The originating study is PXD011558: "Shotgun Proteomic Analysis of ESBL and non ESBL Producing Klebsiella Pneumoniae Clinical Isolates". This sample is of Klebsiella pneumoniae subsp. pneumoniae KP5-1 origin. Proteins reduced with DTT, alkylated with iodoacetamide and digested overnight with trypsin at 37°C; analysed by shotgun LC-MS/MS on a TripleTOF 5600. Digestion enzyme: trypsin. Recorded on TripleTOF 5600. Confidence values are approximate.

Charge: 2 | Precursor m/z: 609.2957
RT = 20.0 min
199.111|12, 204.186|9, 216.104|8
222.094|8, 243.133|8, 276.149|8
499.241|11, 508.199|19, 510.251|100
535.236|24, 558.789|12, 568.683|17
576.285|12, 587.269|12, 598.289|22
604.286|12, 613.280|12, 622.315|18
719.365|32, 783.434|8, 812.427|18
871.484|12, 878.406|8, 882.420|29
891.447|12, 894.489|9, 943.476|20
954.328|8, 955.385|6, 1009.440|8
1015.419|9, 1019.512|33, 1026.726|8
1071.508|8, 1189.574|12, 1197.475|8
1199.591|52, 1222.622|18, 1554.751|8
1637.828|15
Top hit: TPHYLAC(cam)VEK 99%
Modified residues: carbamidomethylation on C7; Elemental formula: C54H84N14O16S; Calculated monoisotopic mass: 1216.5910 Da; Intensity explained: 40%; Backbone bonds with an ion: 7 of 9; Organism: Klebsiella pneumoniae; Precursor neutral mass: 1216.577 Da; Order not shown by the fragments: L5-A6, C7-V8
Ion assignments:
510.251,y8^2+
1019.512,y8
719.365,y6
882.420,y7
535.236,y4
199.111,b2
558.789,y9^2+
499.241,b4
276.149,y2
1071.508,b9